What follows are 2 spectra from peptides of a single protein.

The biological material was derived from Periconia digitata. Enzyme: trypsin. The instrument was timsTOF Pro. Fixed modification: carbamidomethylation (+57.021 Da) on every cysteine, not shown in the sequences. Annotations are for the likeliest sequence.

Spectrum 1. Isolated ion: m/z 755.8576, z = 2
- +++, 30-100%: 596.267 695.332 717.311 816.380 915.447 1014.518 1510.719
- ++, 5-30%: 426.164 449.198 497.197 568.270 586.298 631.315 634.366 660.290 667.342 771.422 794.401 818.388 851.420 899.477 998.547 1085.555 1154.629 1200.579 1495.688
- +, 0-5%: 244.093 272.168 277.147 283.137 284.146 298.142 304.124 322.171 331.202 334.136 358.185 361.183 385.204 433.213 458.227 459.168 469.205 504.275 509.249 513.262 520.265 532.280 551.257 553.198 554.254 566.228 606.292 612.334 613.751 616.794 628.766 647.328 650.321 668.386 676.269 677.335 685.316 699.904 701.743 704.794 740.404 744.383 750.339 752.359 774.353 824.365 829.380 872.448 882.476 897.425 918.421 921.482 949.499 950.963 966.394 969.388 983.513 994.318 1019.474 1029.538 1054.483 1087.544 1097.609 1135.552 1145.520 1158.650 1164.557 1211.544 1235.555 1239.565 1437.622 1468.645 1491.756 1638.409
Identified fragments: {"272.168": "y2 +PR", "458.227": "y4 +GE", "660.290": "y6 +SD", "717.311": "y7 +G", "816.380": "y8 +V", "915.447": "y9 +V", "1014.518": "y10 +V", "1085.555": "y11 +A", "1200.579": "y12 +D", "426.164": "b3 +YFD", "497.197": "b4 +A", "596.267": "b5 +V", "695.332": "b6 +V", "794.401": "b7 +V", "851.420": "b8 +G", "1239.565": "b12", "897.425": "y9-H2O", "677.335": "b6-H2O", "283.137": "a2", "469.205": "a4", "568.270": "a5", "667.342": "a6", "1211.544": "a12", "334.136": "FDA internal", "385.204": "DAVV internal"}
Proposed sequence: YFDAVVVGSDGEPR
ID confidence: near certain, 99%
Could also be: none

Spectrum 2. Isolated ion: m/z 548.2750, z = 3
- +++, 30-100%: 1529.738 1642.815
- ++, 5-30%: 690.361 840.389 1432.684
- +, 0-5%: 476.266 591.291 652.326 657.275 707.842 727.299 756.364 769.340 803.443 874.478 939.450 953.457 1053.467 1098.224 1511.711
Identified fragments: {"476.266": "y4", "591.291": "y5 +D", "690.361": "y6 +V", "803.443": "y7 +I", "874.478": "y8 +A", "652.326": "y11^2+ +YHE", "1432.684": "y12 +E", "1529.738": "y13 +P", "769.340": "b6", "840.389": "b7 +A", "953.457": "b8 +I", "707.842": "y12-H2O^2+", "1511.711": "y13-H2O", "756.364": "y13-H2O^2+", "1642.815": "parent", "727.299": "PEYHEA internal"}
Proposed sequence: IPEYHEAIVDIESK
ID confidence: near certain, 99%
Could also be: none

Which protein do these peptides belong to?
Amine oxidase (PDIGIT_LOCUS6462, A0A9W4XIQ2).

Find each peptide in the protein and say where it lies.
IPEYHEAIVDIESK (82-95), YFDAVVVGSDGEPR (348-361).

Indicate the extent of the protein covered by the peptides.
Sequence coverage is 4% (28 of 672 residues).